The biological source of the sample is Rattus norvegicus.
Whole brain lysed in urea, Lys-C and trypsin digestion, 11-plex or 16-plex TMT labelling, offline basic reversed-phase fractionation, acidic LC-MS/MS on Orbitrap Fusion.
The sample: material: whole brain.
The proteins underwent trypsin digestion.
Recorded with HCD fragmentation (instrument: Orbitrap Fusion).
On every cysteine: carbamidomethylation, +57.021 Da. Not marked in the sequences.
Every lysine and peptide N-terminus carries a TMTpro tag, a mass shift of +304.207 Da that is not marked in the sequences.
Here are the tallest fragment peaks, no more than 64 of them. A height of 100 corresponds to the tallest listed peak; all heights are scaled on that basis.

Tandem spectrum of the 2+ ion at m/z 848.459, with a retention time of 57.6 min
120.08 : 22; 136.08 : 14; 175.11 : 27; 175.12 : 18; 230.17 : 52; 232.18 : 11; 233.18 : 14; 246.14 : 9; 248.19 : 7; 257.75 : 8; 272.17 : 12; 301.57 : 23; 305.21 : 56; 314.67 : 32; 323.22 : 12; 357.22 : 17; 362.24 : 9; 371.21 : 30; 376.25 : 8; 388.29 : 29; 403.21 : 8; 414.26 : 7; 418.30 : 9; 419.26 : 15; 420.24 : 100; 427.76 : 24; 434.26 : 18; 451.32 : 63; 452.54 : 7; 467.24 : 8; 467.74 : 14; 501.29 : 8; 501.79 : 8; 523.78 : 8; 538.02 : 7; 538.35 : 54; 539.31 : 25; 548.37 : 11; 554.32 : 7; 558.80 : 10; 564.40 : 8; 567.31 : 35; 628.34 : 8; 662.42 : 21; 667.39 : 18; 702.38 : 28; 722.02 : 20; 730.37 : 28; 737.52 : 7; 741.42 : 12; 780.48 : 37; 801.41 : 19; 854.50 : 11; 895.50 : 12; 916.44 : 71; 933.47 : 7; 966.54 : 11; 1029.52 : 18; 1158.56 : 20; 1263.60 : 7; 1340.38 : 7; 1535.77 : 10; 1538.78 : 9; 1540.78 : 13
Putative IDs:
1. DFYADLESK (confidence 0.99)
Modified residues: only the fixed ones | Chemical formula: C65[13C]14H120N12[15N]4O24 | Intensity explained: 50% | Cleavages seen: 8 of 8 | Protein's organism: Rattus norvegicus | Observed mass: 1694.903 Da
Marked peaks:
120.08 : 22 [imm(F)]; 136.08 : 14 [imm(Y)]; 175.11 : 27 [?]; 175.12 : 18 [?]; 230.17 : 52 [?]; 232.18 : 11 [?]; 233.18 : 14 [?]; 246.14 : 9 [?]; 248.19 : 7 [?]; 257.75 : 8 [?]; 272.17 : 12 [?]; 301.57 : 23 [?]; 305.21 : 56 [whole tag]; 314.67 : 32 [?]; 323.22 : 12 [?]; 357.22 : 17 [?]; 362.24 : 9 [?]; 371.21 : 30 [?]; 376.25 : 8 [?]; 388.29 : 29 [?]; 403.21 : 8 [?]; 414.26 : 7 [?]; 418.30 : 9 [?]; 419.26 : 15 [?]; 420.24 : 100 [b1]; 427.76 : 24 [?]; 434.26 : 18 [?]; 451.32 : 63 [y1]; 452.54 : 7 [?]; 467.24 : 8 [?]; 467.74 : 14 [?]; 501.29 : 8 [?]; 501.79 : 8 [?]; 523.78 : 8 [?]; 538.02 : 7 [?]; 538.35 : 54 [y2]; 539.31 : 25 [a2]; 548.37 : 11 [?]; 554.32 : 7 [?]; 558.80 : 10 [?]; 564.40 : 8 [?]; 567.31 : 35 [b2]; 628.34 : 8 [?]; 662.42 : 21 [?]; 667.39 : 18 [y3]; 702.38 : 28 [a3]; 722.02 : 20 [?]; 730.37 : 28 [b3]; 737.52 : 7 [?]; 741.42 : 12 [?]; 780.48 : 37 [y4]; 801.41 : 19 [b4]; 854.50 : 11 [?]; 895.50 : 12 [y5]; 916.44 : 71 [b5]; 933.47 : 7 [?]; 966.54 : 11 [y6]; 1029.52 : 18 [b6]; 1158.56 : 20 [b7]; 1263.60 : 7 [?]; 1340.38 : 7 [?]; 1535.77 : 10 [?]; 1538.78 : 9 [?]; 1540.78 : 13 [?]